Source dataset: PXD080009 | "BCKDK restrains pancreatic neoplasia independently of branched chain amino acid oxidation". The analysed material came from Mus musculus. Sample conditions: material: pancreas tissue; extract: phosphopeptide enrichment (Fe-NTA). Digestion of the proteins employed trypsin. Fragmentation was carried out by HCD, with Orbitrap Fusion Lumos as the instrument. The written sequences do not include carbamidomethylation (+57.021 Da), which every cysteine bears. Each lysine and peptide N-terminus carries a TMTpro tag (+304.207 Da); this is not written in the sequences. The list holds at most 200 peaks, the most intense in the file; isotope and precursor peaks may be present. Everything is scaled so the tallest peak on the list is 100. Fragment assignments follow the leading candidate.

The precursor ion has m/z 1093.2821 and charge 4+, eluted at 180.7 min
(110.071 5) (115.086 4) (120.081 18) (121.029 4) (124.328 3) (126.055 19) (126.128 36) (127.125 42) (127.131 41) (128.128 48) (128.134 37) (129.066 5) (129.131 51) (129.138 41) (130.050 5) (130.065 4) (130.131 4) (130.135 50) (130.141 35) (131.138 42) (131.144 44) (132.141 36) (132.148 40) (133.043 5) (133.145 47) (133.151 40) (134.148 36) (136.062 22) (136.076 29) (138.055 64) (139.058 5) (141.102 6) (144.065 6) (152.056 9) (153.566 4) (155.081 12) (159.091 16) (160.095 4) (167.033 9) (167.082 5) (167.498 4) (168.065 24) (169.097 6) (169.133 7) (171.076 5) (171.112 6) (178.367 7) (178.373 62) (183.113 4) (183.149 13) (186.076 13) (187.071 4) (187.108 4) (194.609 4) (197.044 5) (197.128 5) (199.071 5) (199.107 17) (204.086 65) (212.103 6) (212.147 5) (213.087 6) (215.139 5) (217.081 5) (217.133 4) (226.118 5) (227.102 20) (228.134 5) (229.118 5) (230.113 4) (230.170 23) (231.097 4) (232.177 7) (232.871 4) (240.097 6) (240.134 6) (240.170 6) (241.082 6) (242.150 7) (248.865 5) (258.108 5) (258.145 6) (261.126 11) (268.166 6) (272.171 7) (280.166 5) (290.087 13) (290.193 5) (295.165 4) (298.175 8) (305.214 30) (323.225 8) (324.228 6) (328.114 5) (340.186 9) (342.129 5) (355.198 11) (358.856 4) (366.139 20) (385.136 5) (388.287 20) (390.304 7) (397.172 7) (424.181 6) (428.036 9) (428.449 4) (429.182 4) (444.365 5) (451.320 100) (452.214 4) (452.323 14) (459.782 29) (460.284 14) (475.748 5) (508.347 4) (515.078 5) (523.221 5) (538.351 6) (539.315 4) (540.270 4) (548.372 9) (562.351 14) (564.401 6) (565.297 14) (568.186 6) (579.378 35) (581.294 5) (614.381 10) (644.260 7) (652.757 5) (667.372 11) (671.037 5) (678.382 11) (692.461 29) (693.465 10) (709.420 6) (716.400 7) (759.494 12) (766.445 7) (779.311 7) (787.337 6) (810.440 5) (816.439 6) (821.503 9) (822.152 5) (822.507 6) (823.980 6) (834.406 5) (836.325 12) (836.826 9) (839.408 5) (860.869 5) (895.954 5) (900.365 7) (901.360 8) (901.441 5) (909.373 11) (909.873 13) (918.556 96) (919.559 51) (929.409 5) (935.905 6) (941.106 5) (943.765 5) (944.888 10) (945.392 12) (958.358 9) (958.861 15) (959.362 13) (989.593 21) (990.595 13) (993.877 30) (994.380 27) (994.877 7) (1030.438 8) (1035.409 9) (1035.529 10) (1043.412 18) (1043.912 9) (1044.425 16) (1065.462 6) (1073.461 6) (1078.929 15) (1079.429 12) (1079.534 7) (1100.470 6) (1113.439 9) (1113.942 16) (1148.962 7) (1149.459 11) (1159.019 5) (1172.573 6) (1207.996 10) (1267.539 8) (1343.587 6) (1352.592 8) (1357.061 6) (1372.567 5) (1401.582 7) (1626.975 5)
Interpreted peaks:
| m/z | ion |
|---|---|
| 451.320 | y1 |
| 918.556 | y5 |
| 919.559 | y5 M+1 |
| 129.131 | reporter ion |
| 130.135 | reporter ion |
| 128.128 | reporter ion |
| 133.145 | reporter ion |
| 131.144 | reporter ion |
| 131.138 | reporter ion |
| 127.125 | reporter ion |
| 129.138 | reporter ion |
| 127.131 | reporter ion |
| 133.151 | reporter ion |
| 132.148 | reporter ion |
| 128.134 | reporter ion |
| 132.141 | reporter ion |
| 126.128 | reporter ion |
| 134.148 | reporter ion |
| 130.141 | reporter ion |
| 579.378 | y2 |
| 305.214 | cleaved tag |
| 993.877 | b15^2 |
| 692.461 | y3 |
| 459.782 | y5^2 |
| 994.380 | b15^2 M+1 |
| 989.593 | y6 |
| 1043.412 | b16^2 |
| 1113.942 | b18-17^2 |
| 958.861 | b14^2 M+1 |
| 1078.929 | b17^2 |
| 452.323 | y1 M+1 |
| 460.284 | y5^2 M+1 |
| 562.351 | y2-17 |
| 990.595 | y6 M+1 |
| 909.873 | b14-98^2 M+1 |
| 959.362 | b14^2 M+2 |
| 1079.429 | b17^2 M+1 |
| 945.392 | b15-98^2 M+1 |
| 836.325 | b12^2 |
| 1149.459 | b19-17^2 |
| 355.198 | int(GPLS) |
| 909.373 | b14-98^2 |
| 944.888 | b15-98^2 |
| 693.465 | y3 M+1 |
| 1043.912 | b16^2 M+1 |
| 821.503 | y4 |
| 958.358 | b14^2 |
| 340.186 | int(PEL) |
| 1113.439 | b18-18^2 |
| 836.826 | b12^2 M+1 |
| 298.175 | int(PLS) |
| 994.877 | b15^2 M+2 |
| 644.260 | b8^2 |
| 716.400 | b4-98 |
| 1148.962 | b19-18^2 |
| 242.150 | int(AVA) |
| 1073.461 | b18-98^2 |
| 212.103 | int(ASA-18) |
| 787.337 | b12-98^2 |
| 258.145 | int(VAS) |
| 268.166 | int(LGP) |
| 822.507 | y4 M+1 |
| 240.134 | int(VAS-18) |
| 1372.567 | b23^2 |
| 1626.975 | y13 |
| 385.136 | int(GPDD) |
| 228.134 | int(AVG) |
| 328.114 | int(PDD) |
| 280.166 | int(PLS-18) |
| 133.043 | imm C(cam) |
| 290.193 | y2^2 |
| 929.409 | b5 |
| 130.131 | reporter ion |
| 230.113 | int(ASA) |
Candidate: ARDS[Phospho]DDENGPDDEDAVASAVGCLGPLSGLLAPELQK (prob. 90%)
Molecular formula: C168[13C]14H296N45[15N]4O70PS
Error: +1.7 ppm
Protein match: TBC1 domain family member 30 (Tbc1d30, Q69ZT9)
Residues: 390-425
Species: Mus musculus
Observed mass: 4369.099 Da